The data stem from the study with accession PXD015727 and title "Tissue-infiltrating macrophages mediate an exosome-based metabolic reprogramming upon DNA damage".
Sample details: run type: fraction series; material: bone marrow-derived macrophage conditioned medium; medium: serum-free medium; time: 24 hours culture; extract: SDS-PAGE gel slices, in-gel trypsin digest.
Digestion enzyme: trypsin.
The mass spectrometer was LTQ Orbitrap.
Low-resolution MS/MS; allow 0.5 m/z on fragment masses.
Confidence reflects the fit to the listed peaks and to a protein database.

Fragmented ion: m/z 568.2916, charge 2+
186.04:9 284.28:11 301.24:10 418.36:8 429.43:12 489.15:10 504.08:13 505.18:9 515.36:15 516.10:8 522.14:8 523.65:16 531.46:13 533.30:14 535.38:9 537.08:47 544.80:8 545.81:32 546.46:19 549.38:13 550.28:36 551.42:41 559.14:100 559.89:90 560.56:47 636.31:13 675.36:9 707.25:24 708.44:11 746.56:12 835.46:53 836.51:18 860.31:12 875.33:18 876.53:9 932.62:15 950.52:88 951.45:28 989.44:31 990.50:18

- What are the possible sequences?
  [+57.0215]-KDKATC[+57.0215]VEK
Assignment confidence: good, 85%
Lower-ranked matches: none

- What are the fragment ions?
  186.04: b1; 284.28: b2-NH3; 301.24: b2; 418.36: y7++; 535.38: y4; 559.14: parent-H2O++; 636.31: y5; 707.25: y6; 708.44: y6 isotope; 835.46: y7; 836.51: y7 isotope; 860.31: b7; 950.52: y8; 951.45: y8 isotope; 989.44: b8; 990.50: b8 isotope

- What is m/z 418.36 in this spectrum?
  Assignment for m/z 418.36: y7++, i.e. the last 7 residues (KATCVEK), charge 2+.